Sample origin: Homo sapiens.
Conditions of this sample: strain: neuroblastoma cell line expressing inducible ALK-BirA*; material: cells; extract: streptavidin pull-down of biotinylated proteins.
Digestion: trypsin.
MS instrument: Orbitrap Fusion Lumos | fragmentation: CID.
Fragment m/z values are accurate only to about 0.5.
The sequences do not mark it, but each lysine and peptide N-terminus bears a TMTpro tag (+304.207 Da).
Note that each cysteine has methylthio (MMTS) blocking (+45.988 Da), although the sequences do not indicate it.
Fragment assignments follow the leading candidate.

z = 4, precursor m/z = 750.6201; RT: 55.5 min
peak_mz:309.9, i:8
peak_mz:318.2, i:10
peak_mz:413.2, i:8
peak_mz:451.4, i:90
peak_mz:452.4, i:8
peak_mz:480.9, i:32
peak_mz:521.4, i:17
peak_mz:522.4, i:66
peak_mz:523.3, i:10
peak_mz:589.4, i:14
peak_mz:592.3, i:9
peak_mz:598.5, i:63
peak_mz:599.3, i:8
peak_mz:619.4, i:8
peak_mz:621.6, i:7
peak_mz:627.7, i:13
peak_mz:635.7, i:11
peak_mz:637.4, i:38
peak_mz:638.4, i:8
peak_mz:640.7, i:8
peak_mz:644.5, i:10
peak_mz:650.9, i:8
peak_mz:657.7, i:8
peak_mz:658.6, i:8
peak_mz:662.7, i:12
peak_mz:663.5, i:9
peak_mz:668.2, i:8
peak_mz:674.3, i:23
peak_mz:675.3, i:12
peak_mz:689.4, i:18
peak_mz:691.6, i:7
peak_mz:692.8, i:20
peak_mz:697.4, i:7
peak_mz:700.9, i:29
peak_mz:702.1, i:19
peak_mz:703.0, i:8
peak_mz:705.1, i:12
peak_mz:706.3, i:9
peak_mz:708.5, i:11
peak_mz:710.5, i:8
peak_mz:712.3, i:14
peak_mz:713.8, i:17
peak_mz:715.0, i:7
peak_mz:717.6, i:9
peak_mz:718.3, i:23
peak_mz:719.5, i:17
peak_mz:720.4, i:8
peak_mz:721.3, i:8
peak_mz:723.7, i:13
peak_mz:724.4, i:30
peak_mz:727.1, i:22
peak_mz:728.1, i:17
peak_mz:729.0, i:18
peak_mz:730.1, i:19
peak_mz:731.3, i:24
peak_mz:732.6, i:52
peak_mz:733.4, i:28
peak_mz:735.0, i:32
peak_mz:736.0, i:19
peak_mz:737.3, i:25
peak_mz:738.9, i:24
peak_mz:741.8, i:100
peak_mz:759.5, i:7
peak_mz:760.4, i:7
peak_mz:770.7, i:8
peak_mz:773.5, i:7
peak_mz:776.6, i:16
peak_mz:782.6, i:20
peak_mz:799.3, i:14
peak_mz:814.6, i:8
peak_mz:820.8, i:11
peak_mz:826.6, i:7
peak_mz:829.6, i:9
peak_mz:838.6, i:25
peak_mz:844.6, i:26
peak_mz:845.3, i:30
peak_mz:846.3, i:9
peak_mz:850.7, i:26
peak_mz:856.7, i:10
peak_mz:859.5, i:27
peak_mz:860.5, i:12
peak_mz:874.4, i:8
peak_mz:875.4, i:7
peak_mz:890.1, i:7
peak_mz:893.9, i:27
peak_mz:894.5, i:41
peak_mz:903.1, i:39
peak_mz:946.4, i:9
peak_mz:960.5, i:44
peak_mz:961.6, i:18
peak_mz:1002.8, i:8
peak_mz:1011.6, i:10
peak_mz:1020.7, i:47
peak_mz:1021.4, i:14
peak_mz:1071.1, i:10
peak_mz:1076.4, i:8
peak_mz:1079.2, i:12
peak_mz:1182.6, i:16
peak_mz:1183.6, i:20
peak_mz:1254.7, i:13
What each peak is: 451.4 -> y1 +K, 522.4 -> y2 +A, 637.4 -> y3 +D, 724.4 -> y4 +S, 413.2 -> y5(2+) +T, 598.5 -> y9(2+), 799.3 -> y13(2+), 1020.7 -> y17(2+), 1071.1 -> y18(2+) +T, 859.5 -> b5, 960.5 -> b6 +T, 480.9 -> b6(2+), 838.6 -> b13(2+), 903.1 -> b14(2+) +E, 619.4 -> y3-H2O, 1079.2 -> b18-H2O(2+), 521.4 -> b2 or y7(2+), 452.4 -> y1 13C, 523.3 -> y2 13C, 638.4 -> y3 13C, 860.5 -> b5 13C, 961.6 -> b6 13C
Sequence: ESPLQTPTEDGSEEPGSETSDAK
Estimated confidence: secure, 99%
Elemental formula: C112[13C]14H201N27[15N]4O52
Error: +4.2 ppm
Explained intensity: 34%
Bond coverage: 10 of 22
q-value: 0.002
Observed mass: 2998.451 Da
Stretches of unproven order: E1-Q5, P7-D10, G11-E13, P15-E18